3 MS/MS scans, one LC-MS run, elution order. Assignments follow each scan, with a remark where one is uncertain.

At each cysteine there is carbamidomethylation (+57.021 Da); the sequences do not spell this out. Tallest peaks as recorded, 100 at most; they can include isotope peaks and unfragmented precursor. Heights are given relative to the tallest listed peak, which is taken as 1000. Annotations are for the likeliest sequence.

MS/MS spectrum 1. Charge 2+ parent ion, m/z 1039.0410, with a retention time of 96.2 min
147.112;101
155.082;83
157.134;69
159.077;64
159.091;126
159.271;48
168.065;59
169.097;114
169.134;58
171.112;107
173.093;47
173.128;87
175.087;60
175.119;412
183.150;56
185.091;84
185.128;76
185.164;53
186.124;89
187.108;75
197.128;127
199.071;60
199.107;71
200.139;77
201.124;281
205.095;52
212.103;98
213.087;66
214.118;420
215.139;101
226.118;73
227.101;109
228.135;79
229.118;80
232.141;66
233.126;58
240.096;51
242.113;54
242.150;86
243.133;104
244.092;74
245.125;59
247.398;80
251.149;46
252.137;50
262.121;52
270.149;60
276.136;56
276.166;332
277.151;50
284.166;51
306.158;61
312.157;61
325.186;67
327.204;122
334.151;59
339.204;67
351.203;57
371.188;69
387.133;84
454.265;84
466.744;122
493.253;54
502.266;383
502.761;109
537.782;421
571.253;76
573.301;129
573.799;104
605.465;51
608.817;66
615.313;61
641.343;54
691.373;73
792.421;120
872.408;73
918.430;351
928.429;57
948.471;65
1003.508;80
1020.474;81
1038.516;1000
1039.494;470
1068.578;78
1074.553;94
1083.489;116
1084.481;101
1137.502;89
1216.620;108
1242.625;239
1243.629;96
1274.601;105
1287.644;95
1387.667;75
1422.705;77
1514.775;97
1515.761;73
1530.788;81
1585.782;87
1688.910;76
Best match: none found

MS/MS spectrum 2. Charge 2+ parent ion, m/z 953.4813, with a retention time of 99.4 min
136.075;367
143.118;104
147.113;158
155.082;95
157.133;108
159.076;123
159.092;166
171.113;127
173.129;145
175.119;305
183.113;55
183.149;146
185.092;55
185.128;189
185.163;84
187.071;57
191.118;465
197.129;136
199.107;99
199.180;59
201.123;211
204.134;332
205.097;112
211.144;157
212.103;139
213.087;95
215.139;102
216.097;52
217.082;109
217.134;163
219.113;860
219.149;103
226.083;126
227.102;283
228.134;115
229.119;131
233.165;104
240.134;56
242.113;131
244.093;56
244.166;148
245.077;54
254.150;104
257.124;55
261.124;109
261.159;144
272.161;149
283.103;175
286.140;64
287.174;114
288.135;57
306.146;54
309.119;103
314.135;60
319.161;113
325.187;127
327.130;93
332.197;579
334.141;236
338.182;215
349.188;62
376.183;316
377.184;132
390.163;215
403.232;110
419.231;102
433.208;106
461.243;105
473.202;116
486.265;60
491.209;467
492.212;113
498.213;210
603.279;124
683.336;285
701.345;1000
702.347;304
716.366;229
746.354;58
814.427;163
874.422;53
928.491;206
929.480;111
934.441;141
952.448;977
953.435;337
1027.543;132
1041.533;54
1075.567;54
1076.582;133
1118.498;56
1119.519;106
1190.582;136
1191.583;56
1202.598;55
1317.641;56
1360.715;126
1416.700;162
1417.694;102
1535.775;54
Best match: no confident match

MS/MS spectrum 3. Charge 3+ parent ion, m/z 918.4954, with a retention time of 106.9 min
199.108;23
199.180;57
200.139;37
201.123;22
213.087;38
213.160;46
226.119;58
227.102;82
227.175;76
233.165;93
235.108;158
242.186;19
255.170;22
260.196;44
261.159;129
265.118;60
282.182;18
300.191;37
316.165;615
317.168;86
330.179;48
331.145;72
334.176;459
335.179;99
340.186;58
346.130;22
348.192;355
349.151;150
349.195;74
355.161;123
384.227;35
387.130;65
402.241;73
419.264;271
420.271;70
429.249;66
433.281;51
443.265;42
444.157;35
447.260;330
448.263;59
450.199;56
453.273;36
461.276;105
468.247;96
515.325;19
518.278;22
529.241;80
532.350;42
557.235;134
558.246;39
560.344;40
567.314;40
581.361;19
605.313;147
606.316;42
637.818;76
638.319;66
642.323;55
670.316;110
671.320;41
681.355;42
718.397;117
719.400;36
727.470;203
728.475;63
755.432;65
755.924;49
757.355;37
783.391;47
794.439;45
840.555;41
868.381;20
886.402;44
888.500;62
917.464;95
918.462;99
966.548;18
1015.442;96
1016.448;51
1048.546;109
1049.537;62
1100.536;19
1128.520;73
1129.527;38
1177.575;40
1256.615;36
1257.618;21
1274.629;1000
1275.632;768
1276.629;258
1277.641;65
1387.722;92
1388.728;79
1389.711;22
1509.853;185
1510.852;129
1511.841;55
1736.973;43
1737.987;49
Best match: unassigned

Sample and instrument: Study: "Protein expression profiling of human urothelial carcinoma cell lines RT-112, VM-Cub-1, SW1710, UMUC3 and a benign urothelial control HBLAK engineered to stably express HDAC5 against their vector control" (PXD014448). The sample is from Homo sapiens. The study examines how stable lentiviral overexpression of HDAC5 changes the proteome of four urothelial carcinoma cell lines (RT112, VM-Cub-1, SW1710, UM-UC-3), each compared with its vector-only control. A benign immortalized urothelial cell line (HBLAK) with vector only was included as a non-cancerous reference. Conditions of this sample: strain: UM-UC-3; material: cultured cells; genotype: empty vector control; health: urothelial carcinoma; medium: DMEM GlutaMAX with 10% fetal calf serum. Digestion was done with trypsin. Instrument: Q Exactive; fragmentation: HCD.